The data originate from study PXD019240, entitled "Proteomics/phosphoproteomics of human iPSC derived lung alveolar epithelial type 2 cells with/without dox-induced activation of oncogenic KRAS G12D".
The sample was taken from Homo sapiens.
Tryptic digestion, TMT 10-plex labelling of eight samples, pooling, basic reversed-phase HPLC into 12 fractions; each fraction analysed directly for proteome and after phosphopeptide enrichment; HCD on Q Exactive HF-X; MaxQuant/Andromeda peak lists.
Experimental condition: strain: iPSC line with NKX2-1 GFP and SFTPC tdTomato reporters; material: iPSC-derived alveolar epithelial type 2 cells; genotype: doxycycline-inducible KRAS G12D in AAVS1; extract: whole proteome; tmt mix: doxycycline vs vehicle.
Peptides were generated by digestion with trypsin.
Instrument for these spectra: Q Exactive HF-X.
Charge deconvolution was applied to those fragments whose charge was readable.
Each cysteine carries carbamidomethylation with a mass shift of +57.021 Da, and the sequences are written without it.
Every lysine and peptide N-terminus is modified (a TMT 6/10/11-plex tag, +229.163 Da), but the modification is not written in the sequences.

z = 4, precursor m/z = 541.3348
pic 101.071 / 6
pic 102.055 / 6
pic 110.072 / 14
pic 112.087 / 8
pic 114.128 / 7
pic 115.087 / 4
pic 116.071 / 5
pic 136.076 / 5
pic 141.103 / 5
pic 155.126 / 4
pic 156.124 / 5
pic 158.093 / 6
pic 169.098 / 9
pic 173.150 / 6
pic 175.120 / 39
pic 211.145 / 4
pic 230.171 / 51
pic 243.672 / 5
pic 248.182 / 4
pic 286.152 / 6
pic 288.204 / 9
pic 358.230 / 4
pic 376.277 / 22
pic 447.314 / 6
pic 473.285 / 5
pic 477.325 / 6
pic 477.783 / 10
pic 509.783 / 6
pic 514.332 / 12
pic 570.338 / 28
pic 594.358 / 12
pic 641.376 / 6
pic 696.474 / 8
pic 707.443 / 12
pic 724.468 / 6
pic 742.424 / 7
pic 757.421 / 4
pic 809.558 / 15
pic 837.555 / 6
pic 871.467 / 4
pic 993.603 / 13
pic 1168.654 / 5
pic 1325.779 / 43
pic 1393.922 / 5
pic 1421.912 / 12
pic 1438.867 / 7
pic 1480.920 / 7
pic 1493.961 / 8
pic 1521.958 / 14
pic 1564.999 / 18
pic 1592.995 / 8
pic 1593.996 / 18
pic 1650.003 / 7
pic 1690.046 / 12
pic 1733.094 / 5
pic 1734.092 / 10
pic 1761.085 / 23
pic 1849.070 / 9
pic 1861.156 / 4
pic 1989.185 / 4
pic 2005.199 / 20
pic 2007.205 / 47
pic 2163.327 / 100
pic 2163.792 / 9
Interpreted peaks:
| m/z | ion |
|---|---|
| 175.120 | y1 |
| 473.285 | y4 |
| 570.338 | y5 |
| 641.376 | y6 |
| 742.424 | y7 |
| 871.467 | y8 |
| 1325.779 | y10 |
| 1438.867 | y11 |
| 358.230 | b1 |
| 514.332 | b2 |
| 724.468 | b4 |
| 837.555 | b5 |
| 1521.958 | b9 |
| 1592.995 | b10 |
| 1690.046 | b11 |
| 1761.085 | b12 |
| 158.093 | y1-NH3 |
| 286.152 | y2-NH3 |
| 594.358 | b3-NH3 |
| 707.443 | b4-NH3 |
| 696.474 | a4 |
| 809.558 | a5 |
| 1493.961 | a9 |
| 1564.999 | a10 |
| 1733.094 | a12 |
| 101.071 | Imm-Q |
| 102.055 | Imm-E |
| 112.087 | Imm-R-NH3 |
| 230.171 | whole tag |
Candidate peptides: {"QRPLLPKETAPAVQR": "very high"}
Modifications: only the fixed ones
Elemental formula: C91[13C]8H170N26[15N]2O25
Calculated mass: 2161.3101 Da
Intensity explained: 49%
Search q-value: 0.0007
Source protein: MYND-type zinc finger-containing chromatin reader ZMYND8 (ZMYND8, Q9ULU4)
Position in protein: 802-816
Organism: Homo sapiens
Precursor neutral mass: 2161.310 Da
Residues whose order the peaks leave open: P3-L4, P6-K7, V13-Q14